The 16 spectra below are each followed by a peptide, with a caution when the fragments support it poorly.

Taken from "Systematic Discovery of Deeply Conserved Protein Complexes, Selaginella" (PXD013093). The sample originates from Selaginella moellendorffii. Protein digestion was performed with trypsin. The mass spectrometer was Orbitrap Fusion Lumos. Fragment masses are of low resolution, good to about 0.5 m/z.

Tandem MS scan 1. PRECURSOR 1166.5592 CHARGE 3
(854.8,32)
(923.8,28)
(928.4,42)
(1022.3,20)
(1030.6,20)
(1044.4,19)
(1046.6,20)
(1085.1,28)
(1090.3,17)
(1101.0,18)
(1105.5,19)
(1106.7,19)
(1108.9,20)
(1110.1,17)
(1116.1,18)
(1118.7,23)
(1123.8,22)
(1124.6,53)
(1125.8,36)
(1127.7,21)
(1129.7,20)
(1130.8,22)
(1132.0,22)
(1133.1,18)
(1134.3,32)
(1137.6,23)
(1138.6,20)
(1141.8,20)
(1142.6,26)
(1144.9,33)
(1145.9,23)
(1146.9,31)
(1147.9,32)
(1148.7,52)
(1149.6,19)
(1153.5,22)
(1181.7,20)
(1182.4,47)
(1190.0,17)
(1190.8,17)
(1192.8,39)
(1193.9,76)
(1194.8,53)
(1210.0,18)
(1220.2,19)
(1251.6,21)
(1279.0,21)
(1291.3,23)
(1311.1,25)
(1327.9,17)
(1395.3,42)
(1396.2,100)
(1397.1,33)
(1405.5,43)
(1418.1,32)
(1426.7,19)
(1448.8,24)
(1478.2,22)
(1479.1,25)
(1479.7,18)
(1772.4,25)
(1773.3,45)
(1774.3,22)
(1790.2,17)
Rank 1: no confident match

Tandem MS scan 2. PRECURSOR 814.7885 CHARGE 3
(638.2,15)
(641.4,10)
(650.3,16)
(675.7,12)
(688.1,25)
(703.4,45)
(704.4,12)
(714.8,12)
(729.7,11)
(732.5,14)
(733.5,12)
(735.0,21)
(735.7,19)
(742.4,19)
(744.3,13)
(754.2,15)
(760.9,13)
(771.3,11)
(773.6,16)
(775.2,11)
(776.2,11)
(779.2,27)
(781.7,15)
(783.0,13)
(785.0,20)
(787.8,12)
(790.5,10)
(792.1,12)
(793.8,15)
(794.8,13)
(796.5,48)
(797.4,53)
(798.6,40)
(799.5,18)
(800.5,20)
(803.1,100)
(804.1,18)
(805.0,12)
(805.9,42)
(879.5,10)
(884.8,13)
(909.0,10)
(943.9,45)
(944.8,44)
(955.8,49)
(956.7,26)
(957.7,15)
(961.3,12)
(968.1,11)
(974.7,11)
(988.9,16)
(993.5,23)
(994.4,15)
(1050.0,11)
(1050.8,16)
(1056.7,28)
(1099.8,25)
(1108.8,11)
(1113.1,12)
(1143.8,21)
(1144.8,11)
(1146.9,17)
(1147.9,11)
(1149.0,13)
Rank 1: QVTTKPIAVGFGVSTPEQAAQIAK selected as M+1 (low, 40%); alternatively none of these (low, 60%)
Fragment assignments: 650.3 is b13^2+, 729.7 is y7, 955.8 is y9, 1056.7 is y10, 1143.8 is y11, 1144.8 is y11 isotope

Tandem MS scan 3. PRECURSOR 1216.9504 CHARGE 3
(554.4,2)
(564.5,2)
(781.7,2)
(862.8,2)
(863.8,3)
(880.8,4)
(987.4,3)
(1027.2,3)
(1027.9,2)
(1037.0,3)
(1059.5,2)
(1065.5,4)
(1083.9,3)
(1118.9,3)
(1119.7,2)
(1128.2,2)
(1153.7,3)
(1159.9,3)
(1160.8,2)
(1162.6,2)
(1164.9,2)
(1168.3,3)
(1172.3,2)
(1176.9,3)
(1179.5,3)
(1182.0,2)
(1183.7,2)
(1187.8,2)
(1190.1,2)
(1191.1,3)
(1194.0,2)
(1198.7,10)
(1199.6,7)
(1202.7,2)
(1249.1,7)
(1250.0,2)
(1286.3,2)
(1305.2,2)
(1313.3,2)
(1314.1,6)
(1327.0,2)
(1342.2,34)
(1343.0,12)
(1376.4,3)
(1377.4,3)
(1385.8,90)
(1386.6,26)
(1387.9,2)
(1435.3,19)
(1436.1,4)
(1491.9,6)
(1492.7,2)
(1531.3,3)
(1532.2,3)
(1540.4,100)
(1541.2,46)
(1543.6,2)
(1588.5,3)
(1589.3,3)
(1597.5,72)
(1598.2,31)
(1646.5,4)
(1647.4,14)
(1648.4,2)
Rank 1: TANAVNPLVSGETPLLVLDVW(+3.99)EHAYYLDFQNR (very low, 30%); alternatively none of these (medium, 70%)
Fragment assignments: 1313.3 is y21^2+, 1543.6 is b28^2+, 1646.5 is y28^2+

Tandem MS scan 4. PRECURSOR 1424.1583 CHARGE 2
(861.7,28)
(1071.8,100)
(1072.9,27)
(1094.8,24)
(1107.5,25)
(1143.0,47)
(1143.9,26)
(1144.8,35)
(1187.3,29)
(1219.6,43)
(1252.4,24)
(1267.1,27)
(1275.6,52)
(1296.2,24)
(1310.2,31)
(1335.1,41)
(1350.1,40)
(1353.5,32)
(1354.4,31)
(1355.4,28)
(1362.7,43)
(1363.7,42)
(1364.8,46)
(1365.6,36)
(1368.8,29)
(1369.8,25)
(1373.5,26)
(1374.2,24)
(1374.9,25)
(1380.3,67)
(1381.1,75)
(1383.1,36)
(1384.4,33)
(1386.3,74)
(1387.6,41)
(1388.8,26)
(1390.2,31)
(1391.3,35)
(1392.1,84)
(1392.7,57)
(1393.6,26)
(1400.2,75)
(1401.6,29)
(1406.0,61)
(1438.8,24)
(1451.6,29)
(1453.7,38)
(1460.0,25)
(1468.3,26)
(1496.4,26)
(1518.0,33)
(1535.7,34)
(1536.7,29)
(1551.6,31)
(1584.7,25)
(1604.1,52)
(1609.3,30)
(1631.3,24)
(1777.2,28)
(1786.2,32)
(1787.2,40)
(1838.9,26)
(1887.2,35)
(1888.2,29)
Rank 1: ETIYQPDITSYDYDAPIGEGGDLGEK selected as M+1 (low, 55%); alternatively none of these (low, 45%)
Fragment assignments: 861.7 is y9, 1071.8 is y11, 1072.9 is y11 isotope, 1143.0 is y12, 1143.9 is y12 isotope, 1252.4 is y23^2+, 1535.7 is y15, 1536.7 is y15 isotope, 1786.2 is y17, 1787.2 is y17 isotope, 1887.2 is y18, 1888.2 is y18 isotope

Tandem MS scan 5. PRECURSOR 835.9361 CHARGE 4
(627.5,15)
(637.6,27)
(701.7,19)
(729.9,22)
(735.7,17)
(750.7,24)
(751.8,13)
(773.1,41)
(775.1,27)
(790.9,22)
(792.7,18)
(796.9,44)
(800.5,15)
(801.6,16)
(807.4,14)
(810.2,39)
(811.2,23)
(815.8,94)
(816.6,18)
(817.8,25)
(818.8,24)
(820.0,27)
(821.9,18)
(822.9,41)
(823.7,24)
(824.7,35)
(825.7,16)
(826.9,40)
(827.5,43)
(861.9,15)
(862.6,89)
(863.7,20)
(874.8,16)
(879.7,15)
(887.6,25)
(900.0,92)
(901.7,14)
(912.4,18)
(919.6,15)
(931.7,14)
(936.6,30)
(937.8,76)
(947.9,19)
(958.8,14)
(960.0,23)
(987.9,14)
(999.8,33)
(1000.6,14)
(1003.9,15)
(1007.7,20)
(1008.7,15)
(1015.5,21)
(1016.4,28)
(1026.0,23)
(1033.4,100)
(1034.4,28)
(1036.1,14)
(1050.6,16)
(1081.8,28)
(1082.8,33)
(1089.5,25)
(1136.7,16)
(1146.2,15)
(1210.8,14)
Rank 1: QDTGEILGVHIIGLHAADLIHEASNAM(+15.99)ALGTR selected as M+1 (low, 55%); alternatively QDTGEILGVHIIGLHAADLIHEASN(+0.98)AM(+15.99)ALGTR (low, 40%)
Fragment assignments (top candidate): 810.2 is y23^3+, 936.6 is y9, 1050.6 is b10

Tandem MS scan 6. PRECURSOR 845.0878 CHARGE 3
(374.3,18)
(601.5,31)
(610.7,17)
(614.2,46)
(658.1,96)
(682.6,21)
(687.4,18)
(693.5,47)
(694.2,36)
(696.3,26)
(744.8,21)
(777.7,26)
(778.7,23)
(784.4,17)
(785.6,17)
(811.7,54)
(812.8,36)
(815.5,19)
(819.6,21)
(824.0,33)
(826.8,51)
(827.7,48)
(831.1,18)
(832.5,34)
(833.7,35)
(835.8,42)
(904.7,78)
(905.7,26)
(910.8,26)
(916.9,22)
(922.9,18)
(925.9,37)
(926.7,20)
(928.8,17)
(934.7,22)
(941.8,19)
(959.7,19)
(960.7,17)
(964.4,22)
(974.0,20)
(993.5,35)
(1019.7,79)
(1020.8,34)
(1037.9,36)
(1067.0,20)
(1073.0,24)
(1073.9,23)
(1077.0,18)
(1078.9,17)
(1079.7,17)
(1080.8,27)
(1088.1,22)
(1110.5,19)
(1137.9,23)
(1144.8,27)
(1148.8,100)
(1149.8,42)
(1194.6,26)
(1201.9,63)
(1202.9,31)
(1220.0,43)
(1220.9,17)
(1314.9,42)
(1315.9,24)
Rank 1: PIYPGGSFDPLGLAEDPEAFAELK (fairly high, 90%)
Explained intensity: 51%
Fragment assignments: 374.3 is b3, 601.5 is b12^2+, 610.7 is y11^2+, 658.1 is b13^2+, 693.5 is b14^2+, 815.5 is b16^2+, 819.6 is b8, 904.7 is y8, 905.7 is y8 isotope, 928.8 is b18^2+, 934.7 is b9, 964.4 is b19^2+, 1019.7 is y9, 1020.8 is y9 isotope, 1037.9 is b20^2+, 1080.8 is y21^2+, 1137.9 is b22^2+, 1144.8 is b11, 1148.8 is y10, 1149.8 is y10 isotope, 1194.6 is b23^2+, 1201.9 is b12, 1202.9 is b12 isotope, 1220.0 is y11, 1220.9 is y11 isotope, 1314.9 is b13, 1315.9 is b13 isotope

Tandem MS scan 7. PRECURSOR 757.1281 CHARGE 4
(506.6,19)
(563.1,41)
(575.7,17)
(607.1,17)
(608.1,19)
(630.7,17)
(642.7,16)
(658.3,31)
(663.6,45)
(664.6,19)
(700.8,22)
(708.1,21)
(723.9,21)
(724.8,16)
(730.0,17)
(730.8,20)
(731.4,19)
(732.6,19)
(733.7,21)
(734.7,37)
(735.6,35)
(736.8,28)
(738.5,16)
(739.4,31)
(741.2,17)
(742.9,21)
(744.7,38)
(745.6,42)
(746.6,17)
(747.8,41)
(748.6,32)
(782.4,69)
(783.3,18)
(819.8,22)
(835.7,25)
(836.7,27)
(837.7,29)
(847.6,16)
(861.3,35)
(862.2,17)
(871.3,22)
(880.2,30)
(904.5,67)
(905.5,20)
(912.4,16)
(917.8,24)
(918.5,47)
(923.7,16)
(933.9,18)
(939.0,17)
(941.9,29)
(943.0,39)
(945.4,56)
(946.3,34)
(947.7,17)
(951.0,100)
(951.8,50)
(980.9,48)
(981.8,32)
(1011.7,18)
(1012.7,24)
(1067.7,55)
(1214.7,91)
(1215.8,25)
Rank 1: GVHAMGGMAAQIPIRDDPAANDTAFELVR selected as M+2 (medium, 70%); alternatively GVHAMGGMAAQIPIRDDPAAN(+0.98)DTAFELVR selected as M+1 (very low, 20%); alternatively GVHAMGGMAAQ(+0.98)IPIRDDPAANDTAFELVR selected as M+1 (very low, 10%)
Fragment assignments (top candidate): 563.1 is b12^2+, 663.6 is y5, 664.6 is y5 isotope, 741.2 is b8, 861.3 is b17^2+, 945.4 is b19^2+, 980.9 is b20^2+

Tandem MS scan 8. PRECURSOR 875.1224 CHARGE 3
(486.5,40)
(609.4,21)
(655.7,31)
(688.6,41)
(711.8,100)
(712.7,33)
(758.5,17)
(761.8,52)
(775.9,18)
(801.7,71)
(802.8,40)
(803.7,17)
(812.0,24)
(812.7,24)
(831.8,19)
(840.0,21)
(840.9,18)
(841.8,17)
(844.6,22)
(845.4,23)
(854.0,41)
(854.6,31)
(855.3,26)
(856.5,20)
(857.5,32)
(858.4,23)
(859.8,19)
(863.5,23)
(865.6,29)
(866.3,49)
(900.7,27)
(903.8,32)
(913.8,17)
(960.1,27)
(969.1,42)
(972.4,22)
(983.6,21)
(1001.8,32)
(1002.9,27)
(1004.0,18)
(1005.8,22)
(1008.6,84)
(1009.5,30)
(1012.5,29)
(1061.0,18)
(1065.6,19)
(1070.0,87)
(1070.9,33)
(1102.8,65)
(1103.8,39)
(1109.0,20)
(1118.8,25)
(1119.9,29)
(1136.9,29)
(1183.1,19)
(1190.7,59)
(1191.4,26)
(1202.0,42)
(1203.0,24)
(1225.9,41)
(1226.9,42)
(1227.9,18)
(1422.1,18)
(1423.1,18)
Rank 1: PM(+15.99)YSNPPLHGAQIVTTVLSDPELK (high, 99%)
Explained intensity: 30%
Fragment assignments: 486.5 is y4, 609.4 is b5, 655.7 is b12^2+, 688.6 is y6, 761.8 is b14^2+, 801.7 is y7, 802.8 is y7 isotope, 812.0 is b15^2+, 854.6 is y16^2+, 900.7 is y8, 1001.8 is y9, 1102.8 is y10, 1103.8 is y10 isotope, 1109.0 is y21^2+, 1183.1 is b22^2+, 1202.0 is y11, 1203.0 is y11 isotope

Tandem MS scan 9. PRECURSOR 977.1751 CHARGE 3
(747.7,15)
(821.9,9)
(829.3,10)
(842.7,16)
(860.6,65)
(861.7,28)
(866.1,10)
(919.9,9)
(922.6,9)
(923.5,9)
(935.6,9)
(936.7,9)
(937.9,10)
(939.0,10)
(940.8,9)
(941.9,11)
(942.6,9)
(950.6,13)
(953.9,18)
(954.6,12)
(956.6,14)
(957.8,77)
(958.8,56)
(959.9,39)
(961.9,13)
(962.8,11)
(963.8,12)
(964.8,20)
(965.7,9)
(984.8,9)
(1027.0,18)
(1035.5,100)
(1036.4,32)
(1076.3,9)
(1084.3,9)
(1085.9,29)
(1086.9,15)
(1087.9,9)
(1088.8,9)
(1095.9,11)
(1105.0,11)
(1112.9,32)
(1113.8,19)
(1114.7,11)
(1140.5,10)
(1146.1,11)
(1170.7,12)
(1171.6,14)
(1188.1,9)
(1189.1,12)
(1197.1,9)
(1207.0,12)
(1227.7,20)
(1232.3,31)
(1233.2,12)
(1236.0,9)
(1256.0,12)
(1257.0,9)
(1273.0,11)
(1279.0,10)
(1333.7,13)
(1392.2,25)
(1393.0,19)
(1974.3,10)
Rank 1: AFADALDGVPMALAENSGLQPIDTLTAVK selected as M+1 (medium, 70%); alternatively AFADALDGVPMALAEN(+0.98)SGLQPIDTLTAVK (very low, 15%); alternatively none of these (very low, 15%)
Fragment assignments (top candidate): 747.7 is y7, 829.3 is y16^2+, 842.7 is y8-H2O or b9-H2O, 860.6 is y8 or b9, 866.1 is b18^2+, 922.6 is b19^2+, 940.8 is y9-NH3, 957.8 is y9, 958.8 is y9 isotope, 1085.9 is y10, 1086.9 is y10 isotope, 1112.9 is y22^2+, 1140.5 is b23-H2O^2+, 1256.0 is y12, 1257.0 is y12 isotope

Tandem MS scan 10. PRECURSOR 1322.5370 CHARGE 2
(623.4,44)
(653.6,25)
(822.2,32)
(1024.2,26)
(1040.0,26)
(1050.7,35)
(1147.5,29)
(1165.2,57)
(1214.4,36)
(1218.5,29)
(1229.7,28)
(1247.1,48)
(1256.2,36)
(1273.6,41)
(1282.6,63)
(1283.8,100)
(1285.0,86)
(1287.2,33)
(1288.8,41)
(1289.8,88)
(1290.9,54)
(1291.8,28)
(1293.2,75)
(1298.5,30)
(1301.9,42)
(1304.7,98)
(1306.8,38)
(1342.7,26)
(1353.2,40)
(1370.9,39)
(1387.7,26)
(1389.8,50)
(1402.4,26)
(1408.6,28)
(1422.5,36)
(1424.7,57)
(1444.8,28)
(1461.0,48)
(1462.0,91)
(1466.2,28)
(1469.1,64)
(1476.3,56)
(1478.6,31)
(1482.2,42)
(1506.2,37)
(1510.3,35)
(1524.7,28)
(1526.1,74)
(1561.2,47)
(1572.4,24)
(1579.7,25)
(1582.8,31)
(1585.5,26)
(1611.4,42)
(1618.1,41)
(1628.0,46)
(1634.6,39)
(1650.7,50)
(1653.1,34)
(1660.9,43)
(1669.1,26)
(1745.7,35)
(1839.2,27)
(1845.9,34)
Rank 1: SNYDDSNTEGVATGEDNYSGGYGGGR selected as M+2 (low, 55%); alternatively none of these (low, 45%)
Fragment assignments: 623.4 is y7, 1288.8 is y13, 1389.8 is y14, 1461.0 is y15, 1745.7 is y18

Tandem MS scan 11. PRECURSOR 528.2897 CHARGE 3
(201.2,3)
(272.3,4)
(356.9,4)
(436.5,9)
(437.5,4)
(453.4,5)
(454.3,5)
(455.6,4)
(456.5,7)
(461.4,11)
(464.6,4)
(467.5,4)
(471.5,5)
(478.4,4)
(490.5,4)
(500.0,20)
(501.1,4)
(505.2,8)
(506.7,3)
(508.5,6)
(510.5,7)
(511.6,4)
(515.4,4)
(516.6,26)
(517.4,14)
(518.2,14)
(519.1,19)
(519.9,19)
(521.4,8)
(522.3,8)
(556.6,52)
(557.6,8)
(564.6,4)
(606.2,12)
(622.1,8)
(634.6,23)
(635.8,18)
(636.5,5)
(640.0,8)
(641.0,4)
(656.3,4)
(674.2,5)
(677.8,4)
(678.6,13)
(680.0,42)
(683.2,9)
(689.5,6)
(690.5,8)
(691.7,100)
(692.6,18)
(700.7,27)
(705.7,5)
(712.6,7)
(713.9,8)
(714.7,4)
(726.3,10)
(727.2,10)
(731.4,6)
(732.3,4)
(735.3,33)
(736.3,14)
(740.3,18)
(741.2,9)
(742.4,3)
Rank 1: LSNGVLSGFGQLHPR selected as M+1 (fairly high, 95%)
Explained intensity: 38%
Fragment assignments: 201.2 is b2, 272.3 is y2, 456.5 is y8^2+, 461.4 is y13^3+, 500.0 is y9^2+, 522.3 is y4, 556.6 is y10^2+, 606.2 is y11^2+, 634.6 is y12^2+, 690.5 is y6-NH3, 691.7 is y13^2+, 735.3 is y14^2+

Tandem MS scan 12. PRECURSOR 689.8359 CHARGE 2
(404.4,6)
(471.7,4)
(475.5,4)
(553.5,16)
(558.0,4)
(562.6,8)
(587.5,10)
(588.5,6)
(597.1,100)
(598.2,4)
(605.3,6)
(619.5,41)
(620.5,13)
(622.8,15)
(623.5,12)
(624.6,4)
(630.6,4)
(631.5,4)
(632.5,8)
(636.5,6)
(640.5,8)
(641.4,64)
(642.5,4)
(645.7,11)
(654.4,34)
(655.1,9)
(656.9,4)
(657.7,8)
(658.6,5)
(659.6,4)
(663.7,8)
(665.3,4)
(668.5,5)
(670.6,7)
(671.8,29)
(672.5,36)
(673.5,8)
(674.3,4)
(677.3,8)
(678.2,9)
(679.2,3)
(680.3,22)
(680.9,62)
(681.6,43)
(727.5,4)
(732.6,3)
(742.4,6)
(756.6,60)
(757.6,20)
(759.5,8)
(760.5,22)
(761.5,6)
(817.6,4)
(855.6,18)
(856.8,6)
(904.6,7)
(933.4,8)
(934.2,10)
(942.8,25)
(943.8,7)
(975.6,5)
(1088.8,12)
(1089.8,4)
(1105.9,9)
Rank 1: AN(+0.98)SYSVHGSALGSK (high, 98%)
Explained intensity: 57%
Fragment assignments: 404.4 is y4, 475.5 is y5, 553.5 is y11^2+, 562.6 is y6, 597.1 is y12^2+, 605.3 is b6-H2O, 619.5 is y7, 620.5 is y7 isotope, 623.5 is b6, 624.6 is b6 isotope, 645.7 is y13-H2O^2+, 654.4 is y13^2+, 680.9 is parent-H2O^2+, 732.6 is a7, 756.6 is y8, 757.6 is y8 isotope, 760.5 is b7, 761.5 is b7 isotope, 817.6 is b8, 855.6 is y9, 856.8 is y9 isotope, 904.6 is b9, 942.8 is y10, 943.8 is y10 isotope, 975.6 is b10, 1088.8 is b11, 1089.8 is b11 isotope, 1105.9 is y11

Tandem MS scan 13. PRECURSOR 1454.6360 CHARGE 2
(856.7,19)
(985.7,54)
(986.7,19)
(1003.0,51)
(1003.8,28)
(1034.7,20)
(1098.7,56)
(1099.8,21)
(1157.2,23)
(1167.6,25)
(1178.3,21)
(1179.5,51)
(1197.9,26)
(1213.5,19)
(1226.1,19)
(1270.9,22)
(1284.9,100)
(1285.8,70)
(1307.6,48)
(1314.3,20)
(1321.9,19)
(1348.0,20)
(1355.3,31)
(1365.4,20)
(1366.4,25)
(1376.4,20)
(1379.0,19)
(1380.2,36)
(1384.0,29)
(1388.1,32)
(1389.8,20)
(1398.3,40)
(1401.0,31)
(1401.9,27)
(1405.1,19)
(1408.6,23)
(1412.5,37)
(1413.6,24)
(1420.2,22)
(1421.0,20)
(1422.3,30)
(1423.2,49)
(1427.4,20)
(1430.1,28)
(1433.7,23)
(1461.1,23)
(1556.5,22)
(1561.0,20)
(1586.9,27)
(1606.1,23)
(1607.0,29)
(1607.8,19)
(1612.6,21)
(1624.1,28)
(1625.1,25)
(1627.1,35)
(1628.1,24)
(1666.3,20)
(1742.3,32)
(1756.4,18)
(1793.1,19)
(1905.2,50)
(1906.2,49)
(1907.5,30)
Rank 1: FFYGPDIYYDN(+0.98)EVSVLEM(+15.99)DGQFDK (very low, 35%); alternatively none of these (medium, 65%)
Fragment assignments: 856.7 is y7, 985.7 is y8, 986.7 is y8 isotope, 1098.7 is y9, 1099.8 is y9 isotope, 1197.9 is y10, 1284.9 is y11, 1285.8 is y11 isotope, 1379.0 is b11-H2O, 1384.0 is y12, 1607.0 is b13-H2O, 1607.8 is b13-H2O isotope, 1793.1 is b15-H2O

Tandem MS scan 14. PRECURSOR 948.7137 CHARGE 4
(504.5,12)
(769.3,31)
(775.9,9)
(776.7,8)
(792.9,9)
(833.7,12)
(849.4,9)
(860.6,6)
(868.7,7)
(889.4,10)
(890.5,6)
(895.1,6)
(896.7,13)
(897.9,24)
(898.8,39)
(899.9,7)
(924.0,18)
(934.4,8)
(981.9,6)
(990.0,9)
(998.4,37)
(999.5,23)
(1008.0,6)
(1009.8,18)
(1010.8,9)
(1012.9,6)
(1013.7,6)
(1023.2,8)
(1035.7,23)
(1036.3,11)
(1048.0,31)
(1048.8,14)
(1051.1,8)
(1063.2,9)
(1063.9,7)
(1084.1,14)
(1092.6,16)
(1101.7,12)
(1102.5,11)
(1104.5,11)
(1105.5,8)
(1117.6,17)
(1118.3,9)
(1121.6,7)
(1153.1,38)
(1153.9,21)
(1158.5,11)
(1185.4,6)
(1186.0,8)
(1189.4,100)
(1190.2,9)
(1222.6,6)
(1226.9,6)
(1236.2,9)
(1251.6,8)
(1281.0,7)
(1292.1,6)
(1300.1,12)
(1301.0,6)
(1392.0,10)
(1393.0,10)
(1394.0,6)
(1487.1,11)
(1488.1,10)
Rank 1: LITLYESFIKDYPIVSIEDPFDQ(+0.98)DDWEHYAK selected as M+1 (very low, 35%); alternatively none of these (medium, 65%)
Fragment assignments: 769.3 is y19^3+, 898.8 is b15^2+, 998.4 is y16^2+ or b17^2+, 1048.0 is y17^2+, 1104.5 is y18^2+, 1117.6 is y27^3+, 1153.1 is y19^2+, 1189.4 is y29^3+, 1226.9 is y30^3+, 1292.1 is y21^2+, 1300.1 is b22^2+

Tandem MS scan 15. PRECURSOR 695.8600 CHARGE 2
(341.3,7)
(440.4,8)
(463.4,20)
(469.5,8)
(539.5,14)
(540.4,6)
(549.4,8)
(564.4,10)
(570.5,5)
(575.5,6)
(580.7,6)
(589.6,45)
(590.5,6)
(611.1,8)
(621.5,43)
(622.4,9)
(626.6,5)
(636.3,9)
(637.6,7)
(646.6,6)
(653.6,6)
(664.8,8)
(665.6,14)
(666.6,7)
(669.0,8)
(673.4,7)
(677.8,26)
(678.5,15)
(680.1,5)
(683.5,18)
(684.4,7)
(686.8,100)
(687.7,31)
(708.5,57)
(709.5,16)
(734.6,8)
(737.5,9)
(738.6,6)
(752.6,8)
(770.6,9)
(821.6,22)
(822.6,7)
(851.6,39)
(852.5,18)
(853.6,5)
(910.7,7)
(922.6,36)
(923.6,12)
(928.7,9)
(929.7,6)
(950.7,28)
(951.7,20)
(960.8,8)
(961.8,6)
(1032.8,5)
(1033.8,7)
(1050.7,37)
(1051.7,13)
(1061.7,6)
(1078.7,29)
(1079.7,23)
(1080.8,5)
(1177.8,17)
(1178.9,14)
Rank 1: VLVQVN(+0.98)TSGEESK (low, 45%); alternatively VLVQ(+0.98)VNTSGEESK (very low, 30%); alternatively VLVQVNTSGEESK selected as M+1 (very low, 10%); alternatively none of these (very low, 15%)
Fragment assignments (top candidate): 440.4 is b4, 539.5 is b5, 549.4 is y5, 626.6 is a6, 636.3 is y6, 646.6 is y12^2+, 686.8 is parent-H2O^2+, 737.5 is y7, 852.5 is y8, 853.6 is y8 isotope, 1061.7 is y10-H2O, 1079.7 is y10, 1080.8 is y10 isotope

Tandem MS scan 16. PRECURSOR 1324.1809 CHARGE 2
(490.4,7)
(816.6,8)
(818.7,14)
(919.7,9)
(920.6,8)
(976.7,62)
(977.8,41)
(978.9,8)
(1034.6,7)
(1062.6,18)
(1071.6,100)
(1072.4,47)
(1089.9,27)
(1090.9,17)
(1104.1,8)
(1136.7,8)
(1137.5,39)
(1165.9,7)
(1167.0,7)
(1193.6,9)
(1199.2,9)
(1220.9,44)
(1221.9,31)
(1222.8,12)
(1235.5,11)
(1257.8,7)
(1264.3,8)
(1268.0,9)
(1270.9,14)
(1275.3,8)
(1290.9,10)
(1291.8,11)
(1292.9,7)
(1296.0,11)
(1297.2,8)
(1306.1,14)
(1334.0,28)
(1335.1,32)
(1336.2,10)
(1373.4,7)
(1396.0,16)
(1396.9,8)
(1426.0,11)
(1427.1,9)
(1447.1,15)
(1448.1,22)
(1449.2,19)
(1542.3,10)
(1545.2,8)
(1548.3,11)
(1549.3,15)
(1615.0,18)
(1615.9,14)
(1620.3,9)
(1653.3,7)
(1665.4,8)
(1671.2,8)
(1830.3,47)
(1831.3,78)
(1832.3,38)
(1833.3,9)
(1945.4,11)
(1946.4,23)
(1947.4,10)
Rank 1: EMLMPVDPN(+0.98)ATIIMLGTGTGIAPFR selected as M+1 (low, 60%); alternatively EMLMPVDPNATIIMLGTGTGIAPFR selected as M+2 (very low, 25%)
Fragment assignments (top candidate): 490.4 is y4, 816.6 is b7, 818.7 is y8, 919.7 is y9, 976.7 is y10, 977.8 is y10 isotope, 1089.9 is y11, 1090.9 is y11 isotope, 1137.5 is y22^2+, 1220.9 is y12, 1221.9 is y12 isotope, 1334.0 is y13, 1447.1 is y14, 1548.3 is y15, 1671.2 is b15, 1831.3 is y18, 1832.3 is y18 isotope, 1946.4 is y19, 1947.4 is y19 isotope